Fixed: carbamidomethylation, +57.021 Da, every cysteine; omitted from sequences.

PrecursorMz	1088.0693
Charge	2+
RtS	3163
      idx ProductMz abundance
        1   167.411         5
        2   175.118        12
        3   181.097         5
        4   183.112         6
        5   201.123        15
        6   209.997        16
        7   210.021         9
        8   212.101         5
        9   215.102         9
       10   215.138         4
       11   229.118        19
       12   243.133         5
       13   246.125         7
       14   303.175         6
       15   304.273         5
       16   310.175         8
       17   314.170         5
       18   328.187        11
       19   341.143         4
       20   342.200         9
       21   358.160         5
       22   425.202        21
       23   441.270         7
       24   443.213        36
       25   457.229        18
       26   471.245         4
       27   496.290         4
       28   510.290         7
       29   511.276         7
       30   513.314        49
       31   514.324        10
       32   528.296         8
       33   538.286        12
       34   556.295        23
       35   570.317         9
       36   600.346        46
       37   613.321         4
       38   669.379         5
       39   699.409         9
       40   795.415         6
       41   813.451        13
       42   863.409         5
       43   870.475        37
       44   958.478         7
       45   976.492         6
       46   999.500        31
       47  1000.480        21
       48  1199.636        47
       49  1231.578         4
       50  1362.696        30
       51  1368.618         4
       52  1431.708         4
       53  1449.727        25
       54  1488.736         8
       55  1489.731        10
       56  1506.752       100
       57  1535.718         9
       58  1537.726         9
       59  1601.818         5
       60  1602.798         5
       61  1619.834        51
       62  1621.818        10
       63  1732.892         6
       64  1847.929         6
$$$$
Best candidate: EVVDILGSYLSEGNVSPLQR (0.99)
Formula: C95H155N25O33
Calculated mass: 2174.1219 Da
Share of listed intensity explained: 69%
Taxon: Toxoplasma gondii
Stretches of unproven order: E1-V2, S8-Y9, L10-E12, G13-N14, P17-L18
Interpreted peaks: 175.118 y(1) | 201.123 a(2) | 215.102 int(VD) | 229.118 b(2) | 303.175 y(2) | 310.175 b(3)-H2O | 314.170 int(VVD) | 328.187 b(3) | 342.200 int(DIL) | 425.202 b(4)-H2O | 441.270 int(VDIL) | 443.213 b(4) | 496.290 y(4)-NH3 | 513.314 y(4) | 538.286 b(5)-H2O | 556.295 b(5) | 600.346 y(5) | 669.379 b(6) | 699.409 y(6) | 795.415 b(8)-H2O | 870.475 y(8) | 958.478 b(9)-H2O | 976.492 b(9) | 1199.636 y(11) | 1431.708 y(13)-H2O | 1449.727 y(13) | 1488.736 y(14)-H2O | 1489.731 y(14)-NH3 | 1506.752 y(14) | 1601.818 y(15)-H2O | 1602.798 y(15)-NH3 | 1619.834 y(15) | 1847.929 y(17)

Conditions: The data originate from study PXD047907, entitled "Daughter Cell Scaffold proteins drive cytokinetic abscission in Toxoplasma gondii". This sample is of Toxoplasma gondii GT1 origin. Sample conditions: material: tachyzoites. Digestion: trypsin. Note that the instrument was Q Exactive.